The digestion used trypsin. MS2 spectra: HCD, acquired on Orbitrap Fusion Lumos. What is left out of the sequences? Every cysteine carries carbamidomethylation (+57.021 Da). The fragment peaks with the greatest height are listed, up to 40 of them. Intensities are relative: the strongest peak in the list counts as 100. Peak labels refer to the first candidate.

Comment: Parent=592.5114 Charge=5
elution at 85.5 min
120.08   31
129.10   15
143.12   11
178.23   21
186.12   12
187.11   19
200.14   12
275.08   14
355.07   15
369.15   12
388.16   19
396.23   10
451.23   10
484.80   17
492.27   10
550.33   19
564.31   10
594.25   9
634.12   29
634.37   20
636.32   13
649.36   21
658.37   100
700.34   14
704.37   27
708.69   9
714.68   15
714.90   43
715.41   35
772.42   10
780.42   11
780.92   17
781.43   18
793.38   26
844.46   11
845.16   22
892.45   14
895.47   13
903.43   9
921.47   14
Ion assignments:
484.80,y8^2+
550.33,y9^2+
396.23,y10^3+
658.37,y11^2+
714.90,y12^2+
780.42,y13^2+
844.46,y14^2+
772.42,y20^3+
895.47,y24^3+
275.08,b2
388.16,b3
636.32,b12^2+
700.34,b13^2+
649.36,y11-H2O^2+
186.12,GK internal
780.92,y13^2+ iso1
Peptide call: CNLAGKPVVCATQMLESMITKPRPTR, probable
Modified residues: only the fixed ones; Calculated monoisotopic mass: 2957.5071 Da; Intensity explained: 45%; Bond coverage: 10 of 25; Neutral mass: 2957.521 Da; Order not fixed by the main ion series: C1-N2, A4-K6, P7-T12, I19-R26